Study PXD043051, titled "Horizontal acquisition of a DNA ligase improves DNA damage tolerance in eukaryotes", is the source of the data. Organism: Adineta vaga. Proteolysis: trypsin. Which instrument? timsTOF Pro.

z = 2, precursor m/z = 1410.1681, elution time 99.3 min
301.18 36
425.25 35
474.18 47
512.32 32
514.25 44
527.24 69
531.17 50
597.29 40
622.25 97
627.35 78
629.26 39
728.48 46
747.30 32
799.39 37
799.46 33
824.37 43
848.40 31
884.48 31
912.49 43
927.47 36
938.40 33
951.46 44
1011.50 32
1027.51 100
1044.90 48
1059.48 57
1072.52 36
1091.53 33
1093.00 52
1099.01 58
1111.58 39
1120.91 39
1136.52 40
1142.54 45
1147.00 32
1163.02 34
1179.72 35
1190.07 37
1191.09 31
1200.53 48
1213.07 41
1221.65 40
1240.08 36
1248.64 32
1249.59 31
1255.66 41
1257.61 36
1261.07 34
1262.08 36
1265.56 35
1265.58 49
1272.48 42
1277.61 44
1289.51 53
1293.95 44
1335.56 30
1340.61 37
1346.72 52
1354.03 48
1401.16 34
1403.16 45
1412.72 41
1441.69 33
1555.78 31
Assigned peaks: y5 = 622.25, y10 = 1136.52, y11 = 1265.58, y14++ = 848.40, b4 = 512.32, b5 = 627.35, b7 = 799.39, b8 = 912.49, b9 = 1027.51, b12 = 1441.69, y4-NH3 = 474.18, y18-H2O++ = 1059.48, parent-H2O++ = 1401.16
ID: WIVLDGDIDPMWIESLNTVMDDNK - 0.90
PTMs: none | Molecular formula: C125H191N29O41S2 | Calculated mass: 2818.3194 Da | Intensity explained: 25% | Measured neutral mass: 2818.322 Da | Residues the ladder does not order: W1-L4, G6-D7, M11-W12, S15-V19, M20-K24